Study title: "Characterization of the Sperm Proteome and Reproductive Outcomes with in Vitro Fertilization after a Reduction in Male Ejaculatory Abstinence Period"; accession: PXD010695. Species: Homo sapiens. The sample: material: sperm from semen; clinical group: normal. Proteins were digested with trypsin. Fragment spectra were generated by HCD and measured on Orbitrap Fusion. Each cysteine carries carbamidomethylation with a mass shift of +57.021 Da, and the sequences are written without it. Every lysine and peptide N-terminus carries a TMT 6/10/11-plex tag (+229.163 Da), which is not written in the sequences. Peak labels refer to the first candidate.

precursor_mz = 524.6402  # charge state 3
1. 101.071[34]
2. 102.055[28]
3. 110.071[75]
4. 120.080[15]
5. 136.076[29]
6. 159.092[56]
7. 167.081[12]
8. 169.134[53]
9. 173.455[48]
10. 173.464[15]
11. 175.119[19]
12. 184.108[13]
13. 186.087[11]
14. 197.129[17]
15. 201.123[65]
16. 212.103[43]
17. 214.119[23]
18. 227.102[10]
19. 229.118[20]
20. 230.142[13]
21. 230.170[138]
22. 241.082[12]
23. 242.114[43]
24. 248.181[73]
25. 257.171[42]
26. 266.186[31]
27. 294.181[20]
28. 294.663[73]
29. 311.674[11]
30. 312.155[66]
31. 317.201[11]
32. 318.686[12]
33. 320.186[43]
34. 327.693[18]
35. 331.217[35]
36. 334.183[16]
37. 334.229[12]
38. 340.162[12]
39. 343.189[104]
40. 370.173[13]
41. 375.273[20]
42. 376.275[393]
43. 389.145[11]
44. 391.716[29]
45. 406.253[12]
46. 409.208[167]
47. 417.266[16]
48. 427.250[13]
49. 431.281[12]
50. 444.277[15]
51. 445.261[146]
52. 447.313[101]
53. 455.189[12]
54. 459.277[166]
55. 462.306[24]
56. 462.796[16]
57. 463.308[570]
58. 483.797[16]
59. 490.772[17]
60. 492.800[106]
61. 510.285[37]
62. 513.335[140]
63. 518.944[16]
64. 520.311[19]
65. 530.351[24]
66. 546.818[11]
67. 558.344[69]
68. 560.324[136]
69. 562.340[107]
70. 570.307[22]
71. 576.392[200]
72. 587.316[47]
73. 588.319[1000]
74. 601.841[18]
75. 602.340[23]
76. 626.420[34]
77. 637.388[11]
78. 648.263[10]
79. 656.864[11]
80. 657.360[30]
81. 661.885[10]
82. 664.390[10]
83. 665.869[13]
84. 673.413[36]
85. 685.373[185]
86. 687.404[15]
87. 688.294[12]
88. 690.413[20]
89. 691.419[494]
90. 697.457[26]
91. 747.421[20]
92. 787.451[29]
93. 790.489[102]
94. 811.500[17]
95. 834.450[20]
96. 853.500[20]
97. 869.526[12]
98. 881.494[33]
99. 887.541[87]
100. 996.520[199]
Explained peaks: 376.275 y1 +K | 463.308 y2 +S | 576.392 y3 +L | 691.419 y4 +D | 790.489 y5 +V | 887.541 y6 +P | 444.277 y6++ | 492.800 y7++ +P | 331.217 b1 +T | 459.277 b2 +Q | 588.319 b3 +E | 685.373 b4 +P | 881.494 b6 +PV | 996.520 b7 +D | 673.413 y4-H2O | 869.526 y6-H2O | 483.797 y7-H2O++ | 570.307 b3-H2O | 431.281 a2 | 560.324 a3 | 853.500 a6 | 169.134 internal-PV-CO | 197.129 internal-PV | 201.123 internal-LS | 227.102 internal-EP | 229.118 internal-DL | 294.181 internal-PPV | 312.155 internal-PVD | 409.208 internal-PPVD | 101.071 imm Q | 102.055 imm E | 230.170 whole tag
Match: TQEPPVDLSK
Estimated probability: 99%
Modifications: only the fixed ones; Molecular formula: C64[13C]8H120N14[15N]2O22; Precursor mass error: +1.0 ppm; Matched intensity: 68%; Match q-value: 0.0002; From protein: Myosin light chain 6B (MYL6B, P14649); Neutral mass: 1570.899 Da; Order taken from the database: none